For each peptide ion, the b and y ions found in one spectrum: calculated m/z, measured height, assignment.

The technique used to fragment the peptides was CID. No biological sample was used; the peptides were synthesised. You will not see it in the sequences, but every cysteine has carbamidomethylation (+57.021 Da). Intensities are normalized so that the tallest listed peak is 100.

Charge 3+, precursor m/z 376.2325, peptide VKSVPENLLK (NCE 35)
147.113	14	y1
187.144	3	y3++
207.639	1	b4++
228.171	6	b2
244.166	6	y4++
256.166	4	b5++
260.197	11	y2
308.687	1	y5++
315.203	6	b3
320.687	20	b6++
357.213	100	y6++
406.747	3	y7++
414.271	30	b4
434.250	7	b8++
450.263	4	y8++
487.324	37	y4
490.792	4	b9++
511.324	1	b5
514.311	28	y9++
616.366	11	y5
640.366	3	b6
713.419	8	y6

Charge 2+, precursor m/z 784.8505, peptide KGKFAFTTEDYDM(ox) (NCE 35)
281.080	8	y2
314.219	5	b3
444.144	14	y3
461.287	3	b4
532.324	14	b5
559.170	5	y4
563.282	8	b10++
644.814	11	b11++
679.393	24	b6
688.213	5	y5
702.328	100	b12++
720.803	59	y12++
881.488	8	b8
890.308	11	y7
1010.531	19	b9
1037.377	8	y8
1108.414	5	y9
1125.557	35	b10
1288.621	27	b11
1403.648	16	b12
1440.599	8	y12

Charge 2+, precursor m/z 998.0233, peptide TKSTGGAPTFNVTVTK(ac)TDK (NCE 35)
317.182	1	b3
363.187	6	y3
418.230	1	b4
475.251	2	b5
524.288	1	y9++
532.273	1	b6
533.293	6	y4
597.822	1	y10++
603.310	23	b7
634.341	21	y5
696.872	9	y12++
700.362	2	b8
733.409	6	y6
760.901	2	y14++
789.412	2	y15++
801.410	7	b9
834.457	20	y7
839.936	3	y16++
867.457	1	b17++
883.452	8	y17++
924.971	9	b18++
933.525	8	y8
947.499	3	y18++
948.479	11	b10
1047.568	13	y9
1062.521	3	b11
1161.590	8	b12
1194.636	7	y10
1262.638	3	b13
1295.684	4	y11
1361.706	13	b14
1392.737	100	y12
1462.754	5	b15
1463.774	11	y13
1520.796	5	y14
1577.817	9	y15
1632.859	3	b16
1678.865	4	y16
1733.907	1	b17
1765.897	7	y17
1848.934	1	b18

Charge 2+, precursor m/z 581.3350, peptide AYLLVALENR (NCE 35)
235.108	22	b2
289.162	18	y2
348.192	38	b3
351.201	6	y6++
407.743	3	y7++
418.204	64	y3
461.276	43	b4
464.285	21	y8++
531.289	64	y4
545.816	2	y9++
560.344	80	b5
602.326	100	y5
631.381	56	b6
701.394	77	y6
744.465	51	b7
814.478	37	y7
873.508	28	b8
927.562	33	y8
987.551	3	b9

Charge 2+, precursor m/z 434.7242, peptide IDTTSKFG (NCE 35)
223.108	14	y2
229.118	50	b2
320.669	7	y6++
330.166	11	b3
351.203	7	y3
397.208	14	b7++
438.235	7	y4
539.282	21	y5
640.330	100	y6
646.341	11	b6
755.357	18	y7

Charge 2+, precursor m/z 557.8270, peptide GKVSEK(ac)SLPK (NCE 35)
186.124	22	b2
244.166	33	y2
285.192	20	b3
357.250	5	y3
372.224	5	b4
444.282	9	y4
465.269	4	y8++
484.774	1	b9++
501.267	14	b5
529.316	5	y9++
614.387	28	y5
671.372	7	b6
743.430	15	y6
758.404	7	b7
830.462	100	y7
871.488	63	b8
929.530	88	y8
968.541	1	b9

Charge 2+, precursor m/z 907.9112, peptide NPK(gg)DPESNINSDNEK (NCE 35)
276.155	1	y2
390.198	11	y3
454.241	15	b3
505.225	4	y4
569.268	32	b4
575.255	2	y10++
592.257	6	y5
623.781	2	y11++
655.802	2	b11++
681.294	4	y12++
706.300	17	y6
795.363	4	b6
802.363	51	y13++
819.384	7	y7
834.858	6	b14++
850.890	84	y14++
882.395	8	b7
933.427	5	y8
996.438	2	b8
1020.459	13	y9
1109.522	8	b9
1223.565	8	b10
1246.555	100	y11
1310.597	3	b11
1361.582	41	y12
1425.624	6	b12
1539.667	1	b13
1603.719	2	y13
1668.710	2	b14